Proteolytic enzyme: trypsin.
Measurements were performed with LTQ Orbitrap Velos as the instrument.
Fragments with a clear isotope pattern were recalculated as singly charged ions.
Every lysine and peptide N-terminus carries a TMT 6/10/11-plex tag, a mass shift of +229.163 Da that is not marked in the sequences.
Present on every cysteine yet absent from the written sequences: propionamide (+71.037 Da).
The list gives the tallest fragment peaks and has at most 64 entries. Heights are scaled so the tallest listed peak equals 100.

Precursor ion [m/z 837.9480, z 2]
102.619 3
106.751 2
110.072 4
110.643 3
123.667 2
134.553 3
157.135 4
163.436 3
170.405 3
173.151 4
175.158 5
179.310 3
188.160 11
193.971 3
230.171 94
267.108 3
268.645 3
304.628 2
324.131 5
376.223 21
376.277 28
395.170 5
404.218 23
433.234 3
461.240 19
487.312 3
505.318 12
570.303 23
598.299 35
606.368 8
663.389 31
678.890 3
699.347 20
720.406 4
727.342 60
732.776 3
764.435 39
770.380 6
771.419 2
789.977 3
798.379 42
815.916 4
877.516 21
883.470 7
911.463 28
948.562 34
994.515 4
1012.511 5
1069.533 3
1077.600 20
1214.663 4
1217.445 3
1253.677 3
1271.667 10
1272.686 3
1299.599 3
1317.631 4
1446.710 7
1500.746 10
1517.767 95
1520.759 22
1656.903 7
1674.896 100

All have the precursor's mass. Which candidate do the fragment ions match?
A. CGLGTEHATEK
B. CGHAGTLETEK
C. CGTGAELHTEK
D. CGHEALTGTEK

D
Matched b and y ions by option: 9 for A, 11 for B, 9 for C and 17 for D.

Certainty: confident, 99%
Assignments:
| m/z | ion |
|---|---|
| 376.28 | y1 +K |
| 505.32 | y2 +E |
| 606.37 | y3 +T |
| 663.39 | y4 +G |
| 764.44 | y5 +T |
| 877.52 | y6 +L |
| 948.56 | y7 +A |
| 1077.60 | y8 +E |
| 1214.66 | y9 +H |
| 404.22 | b1 +C |
| 461.24 | b2 +G |
| 598.30 | b3 +H |
| 727.34 | b4 +E |
| 798.38 | b5 +A |
| 911.46 | b6 +L |
| 1012.51 | b7 +T |
| 1069.53 | b8 +G |
| 487.31 | y2-H2O |
| 1253.68 | y10-H2O |
| 376.22 | a1 |
| 570.30 | a3 |
| 699.35 | a4 |
| 770.38 | a5 |
| 883.47 | a6 |
| 1674.90 | p |
| 267.11 | internal HE |
| 324.13 | internal GHE |
| 395.17 | internal GHEA |
| 110.07 | imm. H |
| 230.17 | whole tag |